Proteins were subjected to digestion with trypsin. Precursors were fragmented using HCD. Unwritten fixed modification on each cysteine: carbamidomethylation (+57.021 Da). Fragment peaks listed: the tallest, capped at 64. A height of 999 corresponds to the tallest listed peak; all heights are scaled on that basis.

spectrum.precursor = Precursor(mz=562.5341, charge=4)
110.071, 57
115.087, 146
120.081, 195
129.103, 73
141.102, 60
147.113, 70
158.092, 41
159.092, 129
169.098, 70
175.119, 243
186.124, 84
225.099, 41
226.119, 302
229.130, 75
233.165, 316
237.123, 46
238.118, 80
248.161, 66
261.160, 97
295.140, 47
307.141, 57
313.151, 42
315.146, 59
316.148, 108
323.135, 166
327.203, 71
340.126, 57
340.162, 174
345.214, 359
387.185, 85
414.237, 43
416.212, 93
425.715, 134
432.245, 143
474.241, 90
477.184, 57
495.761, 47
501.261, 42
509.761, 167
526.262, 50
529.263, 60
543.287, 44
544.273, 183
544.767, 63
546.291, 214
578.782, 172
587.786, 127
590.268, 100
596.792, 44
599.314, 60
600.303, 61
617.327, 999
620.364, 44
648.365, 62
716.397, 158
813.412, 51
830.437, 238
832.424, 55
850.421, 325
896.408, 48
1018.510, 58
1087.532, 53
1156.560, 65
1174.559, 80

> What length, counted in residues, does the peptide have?
Residue count: 21.

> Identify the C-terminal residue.
K (lysine).

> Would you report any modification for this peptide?
Nope.

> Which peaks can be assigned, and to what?
y1 +K: 147.113
y2 +T: 248.161
y3 +P: 345.214
y4 +S: 432.245
y5 +N: 546.291
y6 +A: 617.327
y7 +V: 716.397
y8 +N: 830.437
b2 +FI: 261.160
b5 +LHH: 648.365
b7 +SD: 850.421
b7^2: 425.715
b8^2 +P: 474.241
b9 +A: 1018.510
b9^2: 509.761
b11^2 +SS: 596.792
b15^3: 544.273
y1-H2O: 129.103
y3-H2O: 327.203
y4-H2O: 414.237
y5-NH3: 529.263
y6-H2O: 599.314
y6-NH3: 600.303
y8-NH3: 813.412
b10-H2O: 1087.532
b11-H2O: 1174.559
b11-H2O^2: 587.786
a2: 233.165
a5: 620.364
internal-PA-CO: 141.102
internal-PA: 169.098
internal-HS: 225.099
internal-PQ: 226.119
internal-SPQ-H2O: 295.140
internal-SPQ: 313.151
internal-HSD: 340.126
internal-PQN: 340.162
internal-HHSD: 477.184
imm. H: 110.071
imm. F: 120.081

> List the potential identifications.
FILHHSDPASSPQNVANSPTK - 99%

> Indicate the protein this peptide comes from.
Thioredoxin domain-containing protein 11 (TXNDC11, Q6PKC3), residues 793 to 813.